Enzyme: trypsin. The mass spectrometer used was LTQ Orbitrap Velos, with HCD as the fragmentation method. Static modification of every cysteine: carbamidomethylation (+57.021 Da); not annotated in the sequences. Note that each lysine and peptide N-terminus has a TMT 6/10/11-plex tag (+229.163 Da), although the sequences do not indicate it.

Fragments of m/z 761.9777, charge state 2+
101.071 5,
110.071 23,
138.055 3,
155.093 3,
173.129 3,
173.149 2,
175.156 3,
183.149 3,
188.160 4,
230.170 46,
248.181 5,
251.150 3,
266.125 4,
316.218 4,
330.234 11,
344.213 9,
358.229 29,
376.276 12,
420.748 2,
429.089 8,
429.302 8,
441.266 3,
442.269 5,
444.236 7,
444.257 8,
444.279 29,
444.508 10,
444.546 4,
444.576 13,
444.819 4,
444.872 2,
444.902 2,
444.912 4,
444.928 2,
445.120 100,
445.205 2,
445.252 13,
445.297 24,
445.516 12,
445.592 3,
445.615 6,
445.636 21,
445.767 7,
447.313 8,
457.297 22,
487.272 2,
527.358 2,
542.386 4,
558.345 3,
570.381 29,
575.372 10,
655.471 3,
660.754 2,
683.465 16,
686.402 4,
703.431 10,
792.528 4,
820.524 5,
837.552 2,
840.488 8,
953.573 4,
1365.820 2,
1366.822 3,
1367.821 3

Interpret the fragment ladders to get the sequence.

The 2+ precursor ion, m/z 761.9777, has neutral mass 1521.941 Da.

Take water plus a proton (19.018) as the start and read the y series from the C-terminus:
y1 376.276: +357.258 = K(+229.16)
y2 447.313: +71.037 = A
y3 575.372: +128.059 = Q
y4 703.431: +128.059 = Q
y5 840.488: +137.057 = H
y6 953.573: +113.085 = L/I
Interval from the last y ion to the full peptide (MH+): 569.38 = residues not identified by this step

b series, N-terminal end first, starting from the mass of a proton (1.007):
b1 358.229: +357.222 = Q with the terminal +229.16
b2 457.297: +99.068 = V
b3 570.381: +113.084 = L/I
b4 683.465: +113.084 = L/I
b5 820.524: +137.059 = H

Peptide: QVLLHQQAK | calculated mass: 1521.940 Da. The steps do not tell L from I, so the letters chosen there are not shown by the ladders.

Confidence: 99%
Peak annotations: [(376.276, "y1"), (447.313, "y2"), (575.372, "y3"), (703.431, "y4"), (840.488, "y5"), (420.748, "y5^2"), (953.573, "y6"), (358.229, "b1"), (457.297, "b2"), (570.381, "b3"), (683.465, "b4"), (820.524, "b5"), (558.345, "y3-17"), (686.402, "y4-17"), (330.234, "a1"), (429.302, "a2"), (542.386, "a3"), (655.471, "a4"), (792.528, "a5"), (101.071, "imm Q"), (110.071, "imm H"), (230.170, "intact tag")]